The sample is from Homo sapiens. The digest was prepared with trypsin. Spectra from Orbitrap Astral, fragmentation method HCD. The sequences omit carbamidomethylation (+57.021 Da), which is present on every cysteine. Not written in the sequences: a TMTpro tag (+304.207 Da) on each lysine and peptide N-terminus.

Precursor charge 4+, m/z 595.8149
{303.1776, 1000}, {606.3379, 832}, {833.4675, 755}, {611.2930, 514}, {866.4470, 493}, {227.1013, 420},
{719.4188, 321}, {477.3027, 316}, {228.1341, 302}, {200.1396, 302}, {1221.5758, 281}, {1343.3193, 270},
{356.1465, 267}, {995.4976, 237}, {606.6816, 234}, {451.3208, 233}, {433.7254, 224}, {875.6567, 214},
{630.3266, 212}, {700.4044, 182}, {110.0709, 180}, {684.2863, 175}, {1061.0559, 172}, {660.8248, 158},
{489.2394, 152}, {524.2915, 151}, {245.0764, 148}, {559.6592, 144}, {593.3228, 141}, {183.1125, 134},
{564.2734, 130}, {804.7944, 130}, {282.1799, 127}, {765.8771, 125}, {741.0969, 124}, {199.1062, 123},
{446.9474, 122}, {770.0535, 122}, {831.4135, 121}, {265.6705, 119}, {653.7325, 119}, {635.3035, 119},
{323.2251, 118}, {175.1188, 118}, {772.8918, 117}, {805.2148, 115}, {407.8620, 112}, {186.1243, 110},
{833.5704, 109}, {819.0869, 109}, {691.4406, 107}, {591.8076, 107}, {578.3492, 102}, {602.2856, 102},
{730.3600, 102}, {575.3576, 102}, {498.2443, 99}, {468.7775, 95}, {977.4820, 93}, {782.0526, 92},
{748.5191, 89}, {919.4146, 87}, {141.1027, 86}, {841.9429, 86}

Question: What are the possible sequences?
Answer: TAELNVQVPEEPTHLDQR [0.99]

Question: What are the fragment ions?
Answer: 303.1776 -> y2, 606.3379 -> b3, 833.4675 -> b5, 611.2930 -> y10^2, 866.4470 -> y7, 227.1013 -> int PE, 719.4188 -> b4, 477.3027 -> b2, 228.1341 -> int LN, 200.1396 -> int LN-CO, 1221.5758 -> y10, 356.1465 -> int PEE, 995.4976 -> y8, 433.7254 -> y7^2, 110.0709 -> Imm-H, 660.8248 -> y11^2, 489.2394 -> y8-H2O^2, 564.2734 -> int PTHLD, 765.8771 -> y13-NH3^2, 199.1062 -> int PT, 831.4135 -> y14^2, 175.1188 -> y1, 407.8620 -> y10^3, 578.3492 -> a3, 602.2856 -> y10-H2O^2, 498.2443 -> y8^2, 977.4820 -> y8-H2O

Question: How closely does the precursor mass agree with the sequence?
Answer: From the calculated m/z, 595.8161, an error of -2.1 ppm follows.

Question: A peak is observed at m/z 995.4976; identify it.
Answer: The peak at m/z 995.4976 belongs to y8, i.e. the last 8 residues (EPTHLDQR), charge 1+.